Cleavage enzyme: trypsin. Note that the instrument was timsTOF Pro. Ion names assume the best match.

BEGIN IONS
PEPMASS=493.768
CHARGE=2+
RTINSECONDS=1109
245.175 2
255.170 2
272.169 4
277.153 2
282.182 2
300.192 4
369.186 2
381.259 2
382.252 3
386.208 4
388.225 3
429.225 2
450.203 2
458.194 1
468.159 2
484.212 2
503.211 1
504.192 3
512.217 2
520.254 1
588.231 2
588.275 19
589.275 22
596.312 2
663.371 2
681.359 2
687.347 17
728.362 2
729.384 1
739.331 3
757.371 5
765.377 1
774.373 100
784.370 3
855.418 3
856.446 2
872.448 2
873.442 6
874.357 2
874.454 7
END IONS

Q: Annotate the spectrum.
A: 272.169 -> y2; 282.182 -> b3-H2O; 300.192 -> b3; 369.186 -> y3-NH3; 386.208 -> y3; 484.212 -> y4-NH3; 588.275 -> y5; 687.347 -> y6; 774.373 -> y7; 855.418 -> y8-H2O; 873.442 -> y8

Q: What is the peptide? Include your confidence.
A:
* LVSVSDNPR [0.99]

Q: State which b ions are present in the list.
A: b3.

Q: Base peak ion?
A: What appears at m/z 774.373 is y7, namely the last 7 residues (SVSDNPR), charge 1+.

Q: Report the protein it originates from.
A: Outer membrane receptor proteins, mostly Fe transport (SAMN05444388_101690, A0A1M5H4G5), residues 515 to 523.

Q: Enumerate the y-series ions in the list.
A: y2, y3, y5, y6, y7 and y8.